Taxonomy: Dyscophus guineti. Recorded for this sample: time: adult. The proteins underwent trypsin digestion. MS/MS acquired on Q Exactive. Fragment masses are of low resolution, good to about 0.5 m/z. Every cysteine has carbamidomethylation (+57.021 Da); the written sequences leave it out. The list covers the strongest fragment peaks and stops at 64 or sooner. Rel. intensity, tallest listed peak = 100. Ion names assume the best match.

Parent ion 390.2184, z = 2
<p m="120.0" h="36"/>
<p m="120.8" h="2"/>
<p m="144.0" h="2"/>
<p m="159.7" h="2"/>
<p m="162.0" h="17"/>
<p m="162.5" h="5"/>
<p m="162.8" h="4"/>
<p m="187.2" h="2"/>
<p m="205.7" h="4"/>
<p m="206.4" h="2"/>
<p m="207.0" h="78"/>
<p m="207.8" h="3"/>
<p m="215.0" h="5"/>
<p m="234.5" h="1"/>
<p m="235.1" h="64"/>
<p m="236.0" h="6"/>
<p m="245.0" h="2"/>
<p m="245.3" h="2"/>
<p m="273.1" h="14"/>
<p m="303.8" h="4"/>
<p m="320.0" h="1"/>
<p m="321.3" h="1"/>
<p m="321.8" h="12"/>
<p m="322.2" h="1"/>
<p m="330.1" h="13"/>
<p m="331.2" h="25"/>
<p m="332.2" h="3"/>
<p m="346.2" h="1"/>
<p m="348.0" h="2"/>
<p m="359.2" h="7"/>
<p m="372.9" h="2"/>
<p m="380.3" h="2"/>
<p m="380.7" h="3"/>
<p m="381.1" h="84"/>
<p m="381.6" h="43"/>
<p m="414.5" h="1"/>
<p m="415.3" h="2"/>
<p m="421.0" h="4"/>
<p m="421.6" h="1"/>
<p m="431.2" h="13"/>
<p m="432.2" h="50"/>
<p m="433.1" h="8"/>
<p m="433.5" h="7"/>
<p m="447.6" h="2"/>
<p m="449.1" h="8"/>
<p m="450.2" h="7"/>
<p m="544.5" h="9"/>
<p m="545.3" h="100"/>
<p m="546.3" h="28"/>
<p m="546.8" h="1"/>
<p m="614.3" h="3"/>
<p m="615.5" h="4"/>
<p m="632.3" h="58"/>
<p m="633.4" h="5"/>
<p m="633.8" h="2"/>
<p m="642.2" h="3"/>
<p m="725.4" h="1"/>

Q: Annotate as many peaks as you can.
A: 331.2 = y3 +SPK, 432.2 = y4 +T, 545.3 = y5 +I, 273.1 = y5²⁺, 632.3 = y6 +S, 235.1 = b2 +FS, 348.0 = b3 +I, 449.1 = b4 +T, 614.3 = y6-H2O, 330.1 = b3-H2O, 431.2 = b4-H2O, 207.0 = a2, 381.1 = precursor-H2O²⁺, 433.1 = y4 M+1, 546.3 = y5 M+1

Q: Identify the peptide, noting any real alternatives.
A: FSITSPK 95%

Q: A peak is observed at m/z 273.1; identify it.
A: Ion: y5²⁺. m/z: 273.1. Corresponds to the last 5 residues (ITSPK), charge 2+.

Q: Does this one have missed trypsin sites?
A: No site was missed.

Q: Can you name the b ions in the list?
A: b2, b3 and b4.

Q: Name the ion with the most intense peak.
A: What appears at m/z 545.3 is y5, namely the last 5 residues (ITSPK), charge 1+.